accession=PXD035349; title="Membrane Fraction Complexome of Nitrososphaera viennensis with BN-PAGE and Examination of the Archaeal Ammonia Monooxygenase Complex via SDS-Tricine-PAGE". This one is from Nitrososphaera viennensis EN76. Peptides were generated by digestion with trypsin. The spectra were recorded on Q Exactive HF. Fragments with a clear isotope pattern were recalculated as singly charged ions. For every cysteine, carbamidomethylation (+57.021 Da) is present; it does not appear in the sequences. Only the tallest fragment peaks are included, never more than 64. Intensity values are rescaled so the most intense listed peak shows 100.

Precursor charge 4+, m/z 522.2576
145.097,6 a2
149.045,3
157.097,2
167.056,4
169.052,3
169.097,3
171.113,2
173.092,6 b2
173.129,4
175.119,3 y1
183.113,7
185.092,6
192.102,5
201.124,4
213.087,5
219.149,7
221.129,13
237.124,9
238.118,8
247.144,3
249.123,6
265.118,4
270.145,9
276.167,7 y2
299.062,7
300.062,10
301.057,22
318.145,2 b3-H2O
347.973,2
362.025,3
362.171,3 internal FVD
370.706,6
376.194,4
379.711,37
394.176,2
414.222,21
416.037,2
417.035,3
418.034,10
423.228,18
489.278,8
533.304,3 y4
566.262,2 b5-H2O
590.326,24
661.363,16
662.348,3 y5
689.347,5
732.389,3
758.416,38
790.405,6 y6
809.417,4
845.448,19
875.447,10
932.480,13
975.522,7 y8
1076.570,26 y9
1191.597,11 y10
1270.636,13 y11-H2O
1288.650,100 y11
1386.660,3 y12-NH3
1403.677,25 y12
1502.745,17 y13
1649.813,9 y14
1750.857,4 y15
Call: ATYTFVDPDTGKQEKETR
Match confidence: almost certain
Monoisotopic mass: 2085.0015 Da
Bonds covered: 14 of 17
Taxon: Nitrososphaera viennensis
Neutral mass: 2085.001 Da